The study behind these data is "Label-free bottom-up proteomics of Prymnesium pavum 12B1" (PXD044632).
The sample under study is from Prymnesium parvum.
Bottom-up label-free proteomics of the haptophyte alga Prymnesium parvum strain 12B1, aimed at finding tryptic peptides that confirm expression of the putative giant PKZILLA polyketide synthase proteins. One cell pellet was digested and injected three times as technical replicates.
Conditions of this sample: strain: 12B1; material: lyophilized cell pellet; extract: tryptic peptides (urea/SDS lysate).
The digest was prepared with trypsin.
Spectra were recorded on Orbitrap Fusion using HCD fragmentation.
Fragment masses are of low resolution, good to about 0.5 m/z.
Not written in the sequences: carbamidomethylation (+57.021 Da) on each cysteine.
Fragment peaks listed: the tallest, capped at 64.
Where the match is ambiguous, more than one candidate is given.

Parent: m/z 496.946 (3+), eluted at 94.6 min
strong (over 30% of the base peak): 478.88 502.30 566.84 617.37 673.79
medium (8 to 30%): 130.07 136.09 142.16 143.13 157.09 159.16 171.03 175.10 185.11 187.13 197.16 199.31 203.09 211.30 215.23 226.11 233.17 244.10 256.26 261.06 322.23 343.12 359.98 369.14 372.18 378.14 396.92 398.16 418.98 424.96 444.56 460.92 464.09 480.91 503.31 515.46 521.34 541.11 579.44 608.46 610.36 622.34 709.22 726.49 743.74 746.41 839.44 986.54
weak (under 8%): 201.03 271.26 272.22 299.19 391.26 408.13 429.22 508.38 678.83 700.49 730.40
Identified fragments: 175.10 y1 +R | 272.22 y2 +P | 369.14 y3 +P | 372.18 y6²⁺ +FAR | 429.22 y7²⁺ +L | 502.30 y8²⁺ +F | 566.84 y9²⁺ +E | 617.37 y10²⁺ +T | 673.79 y11²⁺ +L | 143.13 b2 +AA | 256.26 b3 +L | 746.41 b7 | 157.09 y1-H2O | 508.38 y4-NH3 | 579.44 y5-NH3 | 700.49 y12-H2O²⁺
Sequence: AALTEFLFARPPR, probability 0.99
Mods: none; Monoisotopic mass: 1487.8249 Da; Backbone bonds with an ion: 9 of 12; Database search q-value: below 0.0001; From protein: Annexin (AB1Y20_001796, A0AB34KEK0); Location: 525-537; Species: Prymnesium parvum; Neutral mass: 1487.816 Da; Residues whose order the peaks leave open: F8-R10